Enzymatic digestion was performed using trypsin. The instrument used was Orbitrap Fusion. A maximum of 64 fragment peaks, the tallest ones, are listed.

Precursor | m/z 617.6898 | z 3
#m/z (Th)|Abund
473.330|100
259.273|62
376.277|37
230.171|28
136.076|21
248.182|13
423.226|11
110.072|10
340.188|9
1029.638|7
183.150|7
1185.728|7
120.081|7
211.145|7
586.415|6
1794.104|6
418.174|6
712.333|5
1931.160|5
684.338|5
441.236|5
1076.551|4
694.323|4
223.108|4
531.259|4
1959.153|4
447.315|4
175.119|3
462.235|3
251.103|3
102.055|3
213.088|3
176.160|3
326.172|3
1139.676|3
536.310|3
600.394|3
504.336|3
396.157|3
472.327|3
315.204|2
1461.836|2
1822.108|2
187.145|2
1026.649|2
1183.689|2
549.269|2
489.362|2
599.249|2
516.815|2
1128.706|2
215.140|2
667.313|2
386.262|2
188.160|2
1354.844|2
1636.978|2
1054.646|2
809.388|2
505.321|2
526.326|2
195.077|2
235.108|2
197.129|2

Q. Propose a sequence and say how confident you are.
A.
- YSYAGGIPLETLIPK(+229.16) [99%]

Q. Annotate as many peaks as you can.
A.
102.06: immonium E
136.08: immonium Y
223.11: a2
230.17: whole tag
251.10: b2
340.19: PLE internal
376.28: y1
396.16: b3-18
441.24: PLET internal
473.33: y2
586.42: y3
599.25: b6
684.34: a7
694.32: b7-18
712.33: b7
809.39: b8

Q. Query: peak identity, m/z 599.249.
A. Assignment for m/z 599.249: b6, i.e. the first 6 residues (YSYAGG), charge 1+.